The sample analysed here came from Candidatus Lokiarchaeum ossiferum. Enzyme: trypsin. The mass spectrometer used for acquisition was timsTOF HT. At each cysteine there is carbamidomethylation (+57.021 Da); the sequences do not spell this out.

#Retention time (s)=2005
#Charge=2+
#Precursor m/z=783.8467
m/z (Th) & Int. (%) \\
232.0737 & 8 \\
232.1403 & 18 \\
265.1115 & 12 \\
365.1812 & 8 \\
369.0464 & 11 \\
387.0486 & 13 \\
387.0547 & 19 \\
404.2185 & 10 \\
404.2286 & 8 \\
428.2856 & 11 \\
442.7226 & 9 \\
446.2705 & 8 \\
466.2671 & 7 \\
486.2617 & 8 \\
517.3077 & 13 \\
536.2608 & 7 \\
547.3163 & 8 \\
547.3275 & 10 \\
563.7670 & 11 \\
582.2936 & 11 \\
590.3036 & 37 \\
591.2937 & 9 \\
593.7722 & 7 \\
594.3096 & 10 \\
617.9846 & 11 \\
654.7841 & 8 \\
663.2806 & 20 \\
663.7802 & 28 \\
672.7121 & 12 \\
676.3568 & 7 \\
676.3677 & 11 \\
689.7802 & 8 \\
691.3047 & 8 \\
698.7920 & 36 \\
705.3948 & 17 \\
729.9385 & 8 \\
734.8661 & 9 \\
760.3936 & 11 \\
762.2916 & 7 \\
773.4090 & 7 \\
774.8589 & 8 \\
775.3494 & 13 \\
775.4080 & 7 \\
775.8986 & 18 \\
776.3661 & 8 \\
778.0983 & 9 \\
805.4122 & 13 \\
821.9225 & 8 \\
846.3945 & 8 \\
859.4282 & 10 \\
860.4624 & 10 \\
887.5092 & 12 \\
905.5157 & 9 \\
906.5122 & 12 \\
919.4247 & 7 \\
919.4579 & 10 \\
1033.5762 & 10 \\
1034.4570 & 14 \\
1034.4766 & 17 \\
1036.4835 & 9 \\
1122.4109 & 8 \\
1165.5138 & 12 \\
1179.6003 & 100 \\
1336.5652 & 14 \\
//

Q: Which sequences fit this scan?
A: GLACMDNEETTIGR 0.99

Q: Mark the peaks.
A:
232.1403 y2
446.2705 y4
547.3163 y5
663.2806 y11^2
663.7802 y11^2 isotope
676.3677 y6
689.7802 y12-H2O^2
698.7920 y12^2
762.2916 b7
775.3494 precursor-NH3^2
805.4122 y7
919.4579 y8
1034.4766 y9
1165.5138 y10